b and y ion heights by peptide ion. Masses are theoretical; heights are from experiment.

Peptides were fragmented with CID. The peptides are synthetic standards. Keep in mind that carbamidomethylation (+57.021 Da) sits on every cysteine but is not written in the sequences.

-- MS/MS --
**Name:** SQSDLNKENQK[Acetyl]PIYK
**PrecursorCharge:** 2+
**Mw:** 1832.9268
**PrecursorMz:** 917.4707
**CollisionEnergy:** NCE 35
520.313 | 100.0% "y4"; 1314.628 | 80.0% "b11"; 708.896 | 43.0% "y11++"; 809.925 | 40.0% "y13++"; 1061.563 | 40.0% "y8"; 1303.700 | 33.0% "y10"; 932.520 | 31.0% "y7"; 690.419 | 29.0% "y5"; 1189.658 | 27.0% "y9"; 1144.523 | 22.0% "b10";
310.176 | 21.0% "y2"; 1524.765 | 18.0% "b13"; 902.421 | 16.0% "b8"; 1016.464 | 16.0% "b9"; 818.477 | 13.0% "y6"; 1416.785 | 10.0% "y11"; 657.818 | 9.0% "b11++"; 766.409 | 9.0% "y12++"; 531.241 | 7.0% "b5"; 844.418 | 7.0% "b14++";
645.284 | 6.0% "b6"; 652.354 | 6.0% "y10++"; 1618.844 | 6.0% "y13"; 418.157 | 5.0% "b4"; 1687.829 | 5.0% "b14"; 423.260 | 4.0% "y3"; 762.886 | 4.0% "b13++"; 773.379 | 4.0% "b7"; 595.332 | 3.0% "y9++"; 1411.681 | 3.0% "b12";
1531.812 | 3.0% "y12"; 303.130 | 2.0% "b3"; 387.193 | 2.0% "b7++"; 451.714 | 2.0% "b8++"; 508.736 | 2.0% "b9++"; 706.344 | 2.0% "b12++"; 466.764 | 1.0% "y7++"

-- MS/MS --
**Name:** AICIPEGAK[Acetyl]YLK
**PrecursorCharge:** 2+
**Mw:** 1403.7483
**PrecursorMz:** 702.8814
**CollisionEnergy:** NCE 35
947.520 | 100.0% "y8"; 345.159 | 24.0% "b3"; 610.821 | 19.0% "y10++"; 458.243 | 16.0% "b4"; 1060.604 | 11.0% "y9"; 1258.650 | 4.0% "b11"; 1220.634 | 3.0% "y10"; 423.260 | 2.0% "y3"; 474.263 | 2.0% "y8++"; 593.366 | 2.0% "y4";
684.339 | 2.0% "b6"; 721.424 | 2.0% "y6"; 812.397 | 2.0% "b8"; 850.467 | 2.0% "y7"; 982.503 | 2.0% "b9"; 555.296 | 1.0% "b5"; 1145.566 | 1.0% "b10"

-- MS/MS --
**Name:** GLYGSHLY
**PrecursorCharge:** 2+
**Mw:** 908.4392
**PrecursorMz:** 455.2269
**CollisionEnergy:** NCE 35
370.174 | 100.0% "y6++"; 739.341 | 97.0% "y6"; 576.278 | 56.0% "y5"; 171.113 | 21.0% "b2"; 334.176 | 16.0% "b3"; 432.224 | 14.0% "y3"; 728.373 | 9.0% "b7"; 519.256 | 8.0% "y4"; 391.198 | 6.0% "b4"; 182.081 | 5.0% "y1";
426.716 | 5.0% "y7++"; 478.230 | 3.0% "b5"; 615.289 | 3.0% "b6"; 295.165 | 2.0% "y2"

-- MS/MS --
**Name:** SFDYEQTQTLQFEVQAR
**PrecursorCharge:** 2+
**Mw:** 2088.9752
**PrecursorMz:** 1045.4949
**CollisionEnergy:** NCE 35
877.453 | 100.0% "y7"; 749.394 | 90.0% "y6"; 1091.584 | 73.0% "y9"; 602.326 | 50.0% "y5"; 990.537 | 42.0% "y8"; 1320.691 | 41.0% "y11"; 473.283 | 37.0% "y4"; 1219.643 | 35.0% "y10"; 1341.596 | 30.0% "b11"; 374.215 | 27.0% "y3";
1213.537 | 26.0% "b10"; 1448.749 | 24.0% "y12"; 999.405 | 22.0% "b8"; 1716.775 | 22.0% "b14"; 871.347 | 21.0% "b7"; 1488.664 | 21.0% "b12"; 1100.453 | 16.0% "b9"; 1617.707 | 15.0% "b13"; 770.299 | 13.0% "b6"; 1577.792 | 11.0% "y13";
642.241 | 9.0% "b5"; 928.445 | 8.0% "y15++"; 724.878 | 7.0% "y12++"; 1844.834 | 7.0% "b15"; 1915.871 | 7.0% "b16"; 350.135 | 5.0% "b3"; 1001.979 | 4.0% "y16++"; 513.198 | 3.0% "b4"; 789.400 | 3.0% "y13++"

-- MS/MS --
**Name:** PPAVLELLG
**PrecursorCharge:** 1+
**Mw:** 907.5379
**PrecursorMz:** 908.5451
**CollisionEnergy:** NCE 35
833.513 | 100.0% "b8"; 720.429 | 71.0% "b7"; 607.345 | 38.0% "b6"; 478.302 | 21.0% "b5"; 365.218 | 17.0% "b4"; 266.150 | 4.0% "b3"; 811.492 | 2.0% "y8"

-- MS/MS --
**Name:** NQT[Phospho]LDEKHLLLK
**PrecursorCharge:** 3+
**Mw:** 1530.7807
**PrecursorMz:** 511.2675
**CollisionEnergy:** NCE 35
440.784 | 100.0% "y7++"; 652.234 | 58.3% "b5"; 645.347 | 52.1% "y10++"; 554.840 | 50.0% "y9++"; 693.345 | 37.5% "b11++"; 498.298 | 29.2% "y8++"; 636.803 | 25.0% "b10++"; 243.109 | 22.9% "b2"; 312.216 | 20.8% "y5++"; 424.123 | 20.8% "b3";
486.365 | 16.7% "y4"; 376.263 | 14.6% "y6++"; 623.424 | 14.6% "y5"; 455.189 | 10.4% "b7++"; 709.376 | 8.3% "y11++"; 373.281 | 6.2% "y3"; 537.207 | 6.2% "b4"; 580.261 | 6.2% "b9++"; 260.197 | 4.2% "y2"; 781.276 | 4.2% "b6"

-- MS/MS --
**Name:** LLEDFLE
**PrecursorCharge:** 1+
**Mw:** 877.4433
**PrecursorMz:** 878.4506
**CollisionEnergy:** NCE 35
731.397 | 100.0% "b6"; 618.313 | 51.0% "b5"; 471.245 | 11.0% "b4"; 652.282 | 6.0% "y5"; 261.145 | 3.0% "y2"; 356.218 | 3.0% "b3"; 523.240 | 3.0% "y4"; 765.367 | 2.0% "y6"

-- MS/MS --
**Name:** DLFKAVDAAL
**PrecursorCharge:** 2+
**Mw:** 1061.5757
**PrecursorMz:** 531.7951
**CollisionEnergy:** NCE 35
466.248 | 100.0% "b9++"; 674.387 | 62.0% "b6"; 931.488 | 61.0% "b9"; 834.472 | 31.0% "y8"; 389.203 | 30.0% "y4"; 860.451 | 21.0% "b8"; 229.118 | 19.0% "b2"; 488.271 | 19.0% "y5"; 504.282 | 18.0% "b4"; 430.729 | 16.0% "b8++";
687.404 | 10.0% "y7"; 203.139 | 9.0% "y2"; 474.282 | 8.0% "y9++"; 789.414 | 8.0% "b7"; 376.187 | 6.0% "b3"; 417.740 | 6.0% "y8++"; 559.309 | 5.0% "y6"; 274.176 | 4.0% "y3"; 575.319 | 3.0% "b5"; 395.211 | 1.0% "b7++"

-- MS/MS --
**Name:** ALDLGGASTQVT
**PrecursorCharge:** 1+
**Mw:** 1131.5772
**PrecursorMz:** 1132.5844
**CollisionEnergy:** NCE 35
1013.526 | 100.0% "b11"; 914.458 | 25.0% "b10"; 598.320 | 7.0% "b7"; 786.399 | 7.0% "b9"; 685.352 | 6.0% "b8"; 720.352 | 4.0% "y8"; 833.436 | 4.0% "y9"; 948.463 | 3.0% "y10"; 663.331 | 2.0% "y7"; 527.282 | 1.0% "b6";
606.309 | 1.0% "y6"

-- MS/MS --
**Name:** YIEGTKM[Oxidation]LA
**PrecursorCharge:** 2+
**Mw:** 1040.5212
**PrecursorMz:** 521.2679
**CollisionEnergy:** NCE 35
765.381 | 100.0% "y7"; 476.744 | 75.0% "b8++"; 277.155 | 46.0% "b2"; 636.339 | 40.0% "y6"; 463.219 | 24.0% "b4"; 839.397 | 22.0% "b7"; 406.197 | 18.0% "b3"; 420.202 | 17.0% "b7++"; 478.269 | 11.0% "y4"; 564.266 | 7.0% "b5";
579.317 | 6.0% "y5"; 692.361 | 6.0% "b6"; 203.139 | 5.0% "y2"; 383.194 | 4.0% "y7++"; 350.174 | 3.0% "y3"; 439.736 | 3.0% "y8++"; 878.465 | 2.0% "y8"; 952.481 | 2.0% "b8"

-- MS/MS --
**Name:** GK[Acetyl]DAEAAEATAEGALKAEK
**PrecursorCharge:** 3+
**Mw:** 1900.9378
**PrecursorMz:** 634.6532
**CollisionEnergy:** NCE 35
837.913 | 100.0% "y17++"; 780.399 | 16.0% "y16++"; 680.359 | 10.0% "y14++"; 744.881 | 10.0% "y15++"; 228.134 | 4.0% "b2"; 343.161 | 4.0% "b3"; 644.841 | 2.0% "y13++"; 414.198 | 1.0% "b4"; 543.241 | 1.0% "b5"; 593.765 | 1.0% "b12++";
609.322 | 1.0% "y12++"; 614.278 | 1.0% "b6"; 716.430 | 1.0% "y7"; 845.473 | 1.0% "y8"

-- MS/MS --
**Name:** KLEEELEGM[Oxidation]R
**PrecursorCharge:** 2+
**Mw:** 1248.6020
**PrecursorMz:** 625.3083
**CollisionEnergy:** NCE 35
1008.430 | 100.0% "y8"; 1121.514 | 84.6% "y9"; 879.388 | 53.9% "y7"; 750.345 | 46.1% "y6"; 379.176 | 38.5% "y3"; 871.441 | 38.5% "b7"; 315.161 | 30.8% "b5++"; 508.218 | 30.8% "y4"; 242.186 | 15.4% "b2"; 371.229 | 15.4% "b3";
500.271 | 15.4% "b4"; 742.398 | 15.4% "b6"

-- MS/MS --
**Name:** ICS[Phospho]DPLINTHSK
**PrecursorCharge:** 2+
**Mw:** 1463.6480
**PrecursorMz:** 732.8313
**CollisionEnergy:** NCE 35
909.515 | 100.0% "y8"; 586.294 | 76.0% "y5"; 556.147 | 44.0% "b4"; 699.378 | 31.0% "y6"; 1024.542 | 26.0% "y9"; 472.251 | 24.0% "y4"; 676.289 | 23.0% "y11++"; 274.122 | 21.0% "b2"; 1191.541 | 21.0% "y10"; 879.368 | 17.0% "b7";
512.775 | 16.0% "y9++"; 659.779 | 16.0% "b11++"; 455.261 | 12.0% "y8++"; 441.120 | 9.0% "b3"; 371.204 | 8.0% "y3"; 596.274 | 8.0% "y10++"; 616.263 | 7.0% "b10++"; 653.200 | 7.0% "b5"; 993.411 | 7.0% "b8"; 234.145 | 6.0% "y2";
766.284 | 6.0% "b6"; 1231.518 | 6.0% "b10"; 812.462 | 5.0% "y7"; 1094.459 | 5.0% "b9"; 350.193 | 3.0% "y6++"; 1318.550 | 3.0% "b11"

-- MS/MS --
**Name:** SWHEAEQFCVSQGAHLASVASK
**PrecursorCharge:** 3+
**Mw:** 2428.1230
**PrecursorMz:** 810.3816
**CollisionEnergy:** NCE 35
1009.984 | 100.0% "y19++"; 945.462 | 63.6% "y18++"; 562.320 | 42.4% "y6"; 1078.513 | 42.4% "y20++"; 909.944 | 33.3% "y17++"; 781.393 | 30.3% "y15++"; 940.521 | 27.3% "y10"; 707.859 | 21.2% "y14++"; 411.178 | 18.2% "b3"; 540.220 | 18.2% "b4";
578.309 | 18.2% "y12++"; 675.404 | 18.2% "y7"; 969.931 | 18.2% "b17++"; 1098.500 | 18.2% "b20++"; 1155.612 | 18.2% "y12"; 740.300 | 15.1% "b6"; 845.422 | 15.1% "y16++"; 534.793 | 12.1% "y11++"; 588.232 | 12.1% "b9++"; 611.257 | 12.1% "b5";
883.500 | 12.1% "y9"; 934.413 | 12.1% "b16++"; 1015.427 | 12.1% "b8"; 491.282 | 9.1% "y5"; 681.283 | 9.1% "b11++"; 745.312 | 9.1% "b12++"; 773.823 | 9.1% "b13++"; 868.358 | 9.1% "b7"; 1062.981 | 9.1% "b19++"; 1068.580 | 9.1% "y11";
1254.680 | 9.1% "y13"; 1274.526 | 9.1% "b10"; 305.182 | 6.1% "y3"; 406.735 | 6.1% "y8++"; 470.764 | 6.1% "y10++"; 627.844 | 6.1% "y13++"; 637.767 | 6.1% "b10++"; 877.871 | 6.1% "b15++"; 1013.447 | 6.1% "b18++"; 1142.016 | 6.1% "b21++";
1175.458 | 6.1% "b9"; 442.253 | 3.0% "y9++"; 508.217 | 3.0% "b8++"; 1361.558 | 3.0% "b11"